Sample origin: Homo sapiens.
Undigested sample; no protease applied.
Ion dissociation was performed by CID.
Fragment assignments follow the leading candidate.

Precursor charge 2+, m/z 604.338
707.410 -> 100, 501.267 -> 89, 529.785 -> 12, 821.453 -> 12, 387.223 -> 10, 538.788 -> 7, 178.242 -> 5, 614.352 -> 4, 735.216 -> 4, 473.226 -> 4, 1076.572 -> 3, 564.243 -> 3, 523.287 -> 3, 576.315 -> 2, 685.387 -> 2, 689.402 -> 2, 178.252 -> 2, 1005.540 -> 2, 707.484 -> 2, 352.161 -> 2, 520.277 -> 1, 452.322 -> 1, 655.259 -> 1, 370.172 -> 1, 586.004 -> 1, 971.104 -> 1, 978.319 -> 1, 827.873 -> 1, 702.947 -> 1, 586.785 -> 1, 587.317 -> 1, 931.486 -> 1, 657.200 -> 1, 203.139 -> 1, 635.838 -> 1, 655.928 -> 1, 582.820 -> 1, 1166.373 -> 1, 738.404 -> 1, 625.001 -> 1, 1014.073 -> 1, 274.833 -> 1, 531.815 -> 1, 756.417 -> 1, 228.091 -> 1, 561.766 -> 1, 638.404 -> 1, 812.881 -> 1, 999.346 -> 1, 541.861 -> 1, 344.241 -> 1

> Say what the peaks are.
| m/z | ion |
|---|---|
| 203.139 | y2 +AL |
| 387.223 | y4 +PS |
| 501.267 | y5 +N |
| 614.352 | y6 +L |
| 685.387 | y7 +A |
| 523.287 | b5 |
| 707.410 | b7 +AL |
| 821.453 | b8 +N |
| 1005.540 | b10 +PS |
| 1076.572 | b11 +A |
| 576.315 | b6-H2O |
| 689.402 | b7-H2O |
| 370.172 | int(NPSA) |

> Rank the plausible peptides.
SPPQLALNPSAL (confident, 99%)

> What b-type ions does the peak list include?
b5, b7, b8, b10 and b11.

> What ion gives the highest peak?
m/z 707.410 is assigned as b7, that is, the first 7 residues (SPPQLAL), charge 1+.